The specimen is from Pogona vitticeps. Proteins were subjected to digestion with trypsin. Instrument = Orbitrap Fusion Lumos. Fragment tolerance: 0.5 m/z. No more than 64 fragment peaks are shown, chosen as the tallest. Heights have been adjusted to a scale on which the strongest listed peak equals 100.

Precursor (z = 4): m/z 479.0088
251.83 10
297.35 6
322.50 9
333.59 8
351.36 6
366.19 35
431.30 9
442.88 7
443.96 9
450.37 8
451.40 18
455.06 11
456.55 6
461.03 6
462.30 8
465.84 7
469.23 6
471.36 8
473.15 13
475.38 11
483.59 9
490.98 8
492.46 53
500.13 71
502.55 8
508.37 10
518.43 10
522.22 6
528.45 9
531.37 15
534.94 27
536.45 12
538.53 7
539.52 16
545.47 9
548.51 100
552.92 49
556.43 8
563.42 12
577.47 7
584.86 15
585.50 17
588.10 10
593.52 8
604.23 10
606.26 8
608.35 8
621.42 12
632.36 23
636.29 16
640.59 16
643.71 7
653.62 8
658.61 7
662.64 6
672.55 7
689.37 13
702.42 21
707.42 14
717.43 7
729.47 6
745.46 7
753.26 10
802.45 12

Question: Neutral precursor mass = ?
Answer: 1912.006 Da, obtained as 4 × (m/z − 1.00728).

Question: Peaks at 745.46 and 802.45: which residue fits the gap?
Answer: Gap 56.99: glycine (G), residue mass 57.02.

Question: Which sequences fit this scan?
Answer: RTEMNIGKPQDQALRR
Probability: 99%
Not ruled out: none

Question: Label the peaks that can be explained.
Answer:
b4-H2O 500.13
y8++ 492.46
y14+++ 552.92
b5 632.36
y10++ 584.86
b7 802.45
b4 518.43
y9++ 556.43
b6 745.46

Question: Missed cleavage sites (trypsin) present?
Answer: The peptide has 2, after R1 and R15.

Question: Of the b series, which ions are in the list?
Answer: b4, b5, b6 and b7.